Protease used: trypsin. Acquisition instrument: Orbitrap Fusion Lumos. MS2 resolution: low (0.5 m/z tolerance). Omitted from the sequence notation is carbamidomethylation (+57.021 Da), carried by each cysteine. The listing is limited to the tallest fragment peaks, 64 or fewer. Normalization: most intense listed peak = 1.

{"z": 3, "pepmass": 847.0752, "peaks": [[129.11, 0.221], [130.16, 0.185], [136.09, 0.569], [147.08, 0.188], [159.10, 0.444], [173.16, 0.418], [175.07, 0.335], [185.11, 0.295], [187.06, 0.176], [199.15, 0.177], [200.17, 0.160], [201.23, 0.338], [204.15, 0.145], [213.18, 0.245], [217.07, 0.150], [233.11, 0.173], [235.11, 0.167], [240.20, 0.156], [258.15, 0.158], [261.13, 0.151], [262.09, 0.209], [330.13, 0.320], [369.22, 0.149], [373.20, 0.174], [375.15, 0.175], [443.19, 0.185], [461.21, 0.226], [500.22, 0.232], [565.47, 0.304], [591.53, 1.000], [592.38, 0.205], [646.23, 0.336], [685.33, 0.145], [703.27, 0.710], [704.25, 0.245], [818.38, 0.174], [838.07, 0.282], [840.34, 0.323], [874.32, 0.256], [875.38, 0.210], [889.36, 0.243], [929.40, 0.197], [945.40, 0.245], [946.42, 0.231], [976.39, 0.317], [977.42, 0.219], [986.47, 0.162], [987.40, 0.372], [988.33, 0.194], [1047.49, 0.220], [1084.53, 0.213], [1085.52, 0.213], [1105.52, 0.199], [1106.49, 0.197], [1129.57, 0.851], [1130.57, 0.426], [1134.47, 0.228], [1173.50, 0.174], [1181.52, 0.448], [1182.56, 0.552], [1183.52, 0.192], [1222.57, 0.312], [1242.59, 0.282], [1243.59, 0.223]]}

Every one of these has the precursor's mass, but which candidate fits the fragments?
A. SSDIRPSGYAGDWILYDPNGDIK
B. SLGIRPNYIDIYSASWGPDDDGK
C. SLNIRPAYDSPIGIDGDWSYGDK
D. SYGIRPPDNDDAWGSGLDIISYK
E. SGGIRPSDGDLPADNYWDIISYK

B, sequence SLGIRPNYIDIYSASWGPDDDGK.

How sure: 99%
Assignments: 129.11 -> y1-H2O, 136.09 -> imm Y, 147.08 -> y1, 159.10 -> imm W, 173.16 -> a2, 187.06 -> y2-NH3, 201.23 -> b2, 204.15 -> y2, 240.20 -> b3-H2O, 258.15 -> b3, 565.47 -> b10²⁺, 646.23 -> y6, 685.33 -> y7-H2O, 703.27 -> y7, 704.25 -> y7+i, 818.38 -> y22³⁺, 889.36 -> y8, 976.39 -> y9, 977.42 -> y9+i, 1047.49 -> y10, 1129.57 -> b10, 1130.57 -> b10+i, 1134.47 -> y11, 1242.59 -> b11, 1243.59 -> b11+i